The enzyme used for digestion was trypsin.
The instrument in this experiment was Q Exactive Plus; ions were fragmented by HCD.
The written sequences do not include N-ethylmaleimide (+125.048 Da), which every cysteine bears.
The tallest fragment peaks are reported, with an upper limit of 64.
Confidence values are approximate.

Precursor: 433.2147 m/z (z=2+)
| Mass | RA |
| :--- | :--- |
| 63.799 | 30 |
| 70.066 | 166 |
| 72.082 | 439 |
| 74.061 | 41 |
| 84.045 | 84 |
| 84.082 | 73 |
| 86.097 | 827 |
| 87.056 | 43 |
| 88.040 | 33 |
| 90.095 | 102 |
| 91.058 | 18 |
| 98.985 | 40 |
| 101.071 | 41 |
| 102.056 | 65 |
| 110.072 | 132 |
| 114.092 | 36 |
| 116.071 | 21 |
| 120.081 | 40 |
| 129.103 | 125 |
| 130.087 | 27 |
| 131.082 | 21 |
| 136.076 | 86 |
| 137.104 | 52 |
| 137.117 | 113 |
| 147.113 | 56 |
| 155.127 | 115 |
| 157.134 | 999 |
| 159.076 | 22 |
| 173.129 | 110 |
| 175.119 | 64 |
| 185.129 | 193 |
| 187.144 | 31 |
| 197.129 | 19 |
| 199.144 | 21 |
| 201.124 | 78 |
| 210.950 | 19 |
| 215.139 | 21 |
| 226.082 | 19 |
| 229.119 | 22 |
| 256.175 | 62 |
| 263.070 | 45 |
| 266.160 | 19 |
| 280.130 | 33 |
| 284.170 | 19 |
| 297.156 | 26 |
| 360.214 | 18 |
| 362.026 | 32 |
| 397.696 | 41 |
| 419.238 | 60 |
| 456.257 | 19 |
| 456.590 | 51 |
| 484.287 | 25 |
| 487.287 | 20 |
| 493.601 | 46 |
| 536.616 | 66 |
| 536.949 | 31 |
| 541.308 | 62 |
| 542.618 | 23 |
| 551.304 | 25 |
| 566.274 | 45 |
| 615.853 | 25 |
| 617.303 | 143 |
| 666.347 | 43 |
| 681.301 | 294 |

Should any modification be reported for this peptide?
Yes, report oxidation on M4 and a heavy SILAC label on K7.

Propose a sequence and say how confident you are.
1) AIDM[+15.9949]YTK[+8.0142] | confident, 99%

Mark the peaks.
155.127 is y1; 256.175 is y2; 419.238 is y3; 566.274 is y4; 681.301 is y5; 397.696 is y6 2+; 185.129 is b2; 137.117 is y1-H2O; 617.303 is y5-CH4SO; 157.134 is a2; 201.124 is ID-CO internal; 229.119 is ID internal; 263.070 is DM[+15.9949] internal; 74.061 is immonium T; 86.097 is immonium L/I; 88.040 is immonium D; 136.076 is immonium Y

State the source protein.
protein-serine/threonine phosphatase (PpD3, Q9VH81), residues 68 to 74.

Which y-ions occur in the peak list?
y1, y2, y3, y4, y5 and y6.

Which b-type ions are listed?
b2.